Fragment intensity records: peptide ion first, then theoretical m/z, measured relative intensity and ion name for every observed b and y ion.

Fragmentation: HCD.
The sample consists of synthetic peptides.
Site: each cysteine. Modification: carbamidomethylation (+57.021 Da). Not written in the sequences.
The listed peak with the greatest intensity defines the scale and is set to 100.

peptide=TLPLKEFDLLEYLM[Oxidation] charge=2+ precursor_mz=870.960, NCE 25
```text
166.053[98] [y(1)]
215.139[15] [b(2)]
279.137[100] [y(2)]
442.201[44] [y(3)]
571.243[9] [y(4)]
585.842[4] [b(10) 2+]
650.363[35] [b(11) 2+]
684.327[4] [y(5)]
731.895[19] [b(12) 2+]
763.894[4] [y(12) 2+]
788.437[4] [b(13) 2+]
1057.593[10] [b(9)]
1170.677[10] [b(10)]
1299.719[44] [b(11)]
1462.783[30] [b(12)]
1575.867[10] [b(13)]
```

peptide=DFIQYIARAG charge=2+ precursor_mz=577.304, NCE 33
```text
147.076[3] [y(2)]
244.153[2] [y(5) 2+]
263.103[100] [b(2)]
303.178[15] [y(3)]
325.685[1] [y(6) 2+]
374.215[39] [y(4)]
376.187[23] [b(3)]
389.714[4] [y(7) 2+]
446.256[3] [y(8) 2+]
487.299[46] [y(5)]
504.245[4] [b(4)]
650.362[96] [y(6)]
667.309[4] [b(5)]
778.421[84] [y(7)]
780.393[1] [b(6)]
851.430[1] [b(7)]
891.505[18] [y(8)]
1007.531[1] [b(8)]
```

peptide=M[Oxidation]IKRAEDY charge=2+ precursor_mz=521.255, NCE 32
```text
182.081[36] [y(1)]
261.127[9] [b(2)]
297.108[19] [y(2)]
373.205[19] [b(6) 2+]
391.196[12] [y(6) 2+]
430.718[95] [b(7) 2+]
653.289[32] [y(5)]
745.403[15] [b(6)]
781.384[100] [y(6)]
894.468[22] [y(7)]
```

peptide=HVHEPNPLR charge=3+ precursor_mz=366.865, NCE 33
```text
175.119[65] [y(1)]
187.600[14] [b(3) 2+]
193.132[11] [y(3) 2+]
237.135[36] [b(2)]
252.122[10] [b(4) 2+]
288.203[18] [y(2)]
298.679[5] [y(5) 2+]
300.648[17] [b(5) 2+]
357.670[3] [b(6) 2+]
374.194[17] [b(3)]
385.256[100] [y(3)]
431.730[1] [y(7) 2+]
499.299[28] [y(4)]
503.236[20] [b(4)]
596.352[36] [y(5)]
600.289[1] [b(5)]
714.332[1] [b(6)]
725.394[2] [y(6)]
```

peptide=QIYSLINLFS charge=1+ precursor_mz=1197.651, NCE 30
```text
242.150[100] [b(2)]
405.213[58] [b(3)]
492.245[72] [b(4)]
605.329[61] [b(5)]
718.413[49] [b(6)]
832.456[30] [b(7)]
```

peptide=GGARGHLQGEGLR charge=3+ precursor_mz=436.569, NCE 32
```text
115.050[1] [b(2)]
175.119[15] [y(1)]
186.087[1] [b(3)]
268.638[40] [b(6) 2+]
288.203[2] [y(2)]
325.180[27] [b(7) 2+]
330.177[3] [y(6) 2+]
342.188[3] [b(4)]
345.224[23] [y(3)]
386.719[3] [y(7) 2+]
389.209[26] [b(8) 2+]
399.210[3] [b(5)]
417.720[6] [b(9) 2+]
455.249[2] [y(8) 2+]
474.267[8] [y(4)]
482.241[4] [b(10) 2+]
483.759[2] [y(9) 2+]
510.752[8] [b(11) 2+]
531.289[95] [y(5)]
536.269[100] [b(6)]
561.810[1] [y(10) 2+]
567.294[1] [b(12) 2+]
597.329[2] [y(11) 2+]
625.839[1] [y(12) 2+]
649.353[23] [b(7)]
659.347[52] [y(6)]
772.431[8] [y(7)]
777.411[1] [b(8)]
```